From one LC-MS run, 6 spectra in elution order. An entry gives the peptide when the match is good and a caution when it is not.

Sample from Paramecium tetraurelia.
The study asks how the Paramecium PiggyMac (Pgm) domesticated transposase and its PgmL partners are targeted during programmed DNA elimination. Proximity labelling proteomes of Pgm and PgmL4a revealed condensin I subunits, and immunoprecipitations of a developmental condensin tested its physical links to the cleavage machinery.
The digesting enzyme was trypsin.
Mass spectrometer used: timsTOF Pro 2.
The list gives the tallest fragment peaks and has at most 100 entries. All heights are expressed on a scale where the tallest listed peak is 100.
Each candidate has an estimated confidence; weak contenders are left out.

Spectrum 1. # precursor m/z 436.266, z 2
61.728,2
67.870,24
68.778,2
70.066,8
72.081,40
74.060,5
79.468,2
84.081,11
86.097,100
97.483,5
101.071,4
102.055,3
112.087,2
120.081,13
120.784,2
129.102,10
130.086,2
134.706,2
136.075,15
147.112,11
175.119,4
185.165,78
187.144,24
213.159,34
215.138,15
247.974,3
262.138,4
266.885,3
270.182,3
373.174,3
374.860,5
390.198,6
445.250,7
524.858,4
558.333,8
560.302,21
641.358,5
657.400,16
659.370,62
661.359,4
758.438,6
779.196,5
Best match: LVVGLQDK (95%)
Explained intensity: 68%
Bonds covered: 6 of 7
Measured neutral mass: 870.517 Da
Assignments: immonium L/I (86.097); a2 (185.165); y6 (659.370); immonium V (72.081); b2 (213.159); y5 (560.302); immonium K-NH3 (84.081); y1 (147.112); y1-H2O (129.102); y7 (758.438); y3 (390.198); y6-H2O (641.358); y2 (262.138); immonium Q (101.071); y3-NH3 (373.174); internal VGL (270.182); y1-NH3 (130.086)

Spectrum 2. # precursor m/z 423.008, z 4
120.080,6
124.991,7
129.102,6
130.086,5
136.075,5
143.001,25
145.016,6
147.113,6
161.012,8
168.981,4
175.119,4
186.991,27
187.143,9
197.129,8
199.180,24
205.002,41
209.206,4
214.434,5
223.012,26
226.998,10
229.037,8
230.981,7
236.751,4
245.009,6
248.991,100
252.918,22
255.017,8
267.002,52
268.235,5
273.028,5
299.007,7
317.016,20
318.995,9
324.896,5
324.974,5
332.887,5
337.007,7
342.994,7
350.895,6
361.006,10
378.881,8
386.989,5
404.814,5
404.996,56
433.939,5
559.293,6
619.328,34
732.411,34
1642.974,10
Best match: unknown
Measured neutral mass: 1688.003 Da

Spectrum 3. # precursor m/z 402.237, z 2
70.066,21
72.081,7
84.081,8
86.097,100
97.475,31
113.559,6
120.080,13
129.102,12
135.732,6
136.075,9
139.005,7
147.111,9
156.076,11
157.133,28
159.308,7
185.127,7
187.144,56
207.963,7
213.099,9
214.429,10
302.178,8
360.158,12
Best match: none found
Measured neutral mass: 802.459 Da

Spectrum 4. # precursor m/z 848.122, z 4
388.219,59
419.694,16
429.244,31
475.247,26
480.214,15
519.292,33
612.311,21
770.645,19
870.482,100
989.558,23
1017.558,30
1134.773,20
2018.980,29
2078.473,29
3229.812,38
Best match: ITHPPPLNFPDSEDTDDTDTYQDYHSPSGK (60%)
Measured neutral mass: 3388.459 Da
Assignments: b8 (870.482); y4 (388.219); internal PPPLN (519.292); b9 (1017.558); y5 (475.247); a9 (989.558); y6 (612.311)

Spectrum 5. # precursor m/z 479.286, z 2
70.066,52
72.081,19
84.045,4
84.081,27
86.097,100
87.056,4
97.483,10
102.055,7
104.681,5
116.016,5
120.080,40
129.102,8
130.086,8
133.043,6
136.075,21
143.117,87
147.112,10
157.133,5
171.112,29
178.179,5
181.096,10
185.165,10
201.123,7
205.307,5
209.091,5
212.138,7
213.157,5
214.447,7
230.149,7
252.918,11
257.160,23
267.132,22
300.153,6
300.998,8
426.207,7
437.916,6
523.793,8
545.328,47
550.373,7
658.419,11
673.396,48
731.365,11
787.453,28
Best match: GIELPTSLK (50%)
Measured neutral mass: 956.557 Da
Assignments: immonium L/I (86.097); a2 (143.117); immonium P (70.066); y5 (545.328); b2 (171.112); y7 (787.453); immonium K-NH3 (84.081); y1 (147.112); y1-H2O (129.102); y1-NH3 (130.086); immonium E (102.055); internal SL (201.123); b3 (300.153); immonium E-H2O (84.045)

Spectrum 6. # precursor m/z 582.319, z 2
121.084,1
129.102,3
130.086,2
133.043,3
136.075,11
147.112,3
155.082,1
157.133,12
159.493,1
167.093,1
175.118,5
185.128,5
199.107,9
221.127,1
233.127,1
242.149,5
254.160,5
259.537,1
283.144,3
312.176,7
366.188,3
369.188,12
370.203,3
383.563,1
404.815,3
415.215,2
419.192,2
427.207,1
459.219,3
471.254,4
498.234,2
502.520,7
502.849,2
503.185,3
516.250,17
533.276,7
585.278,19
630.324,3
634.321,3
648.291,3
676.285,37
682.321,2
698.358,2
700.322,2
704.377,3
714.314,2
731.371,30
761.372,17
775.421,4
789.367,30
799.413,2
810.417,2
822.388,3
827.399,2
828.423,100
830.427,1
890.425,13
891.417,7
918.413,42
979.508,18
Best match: ALGFASEEVIK (70%)
Measured neutral mass: 1162.623 Da
Assignments: y9 (979.508); a2 (157.133); b2 (185.128); b3 (242.149); y7 (775.421); y1-H2O (129.102); y6 (704.377); y1 (147.112); y1-NH3 (130.086)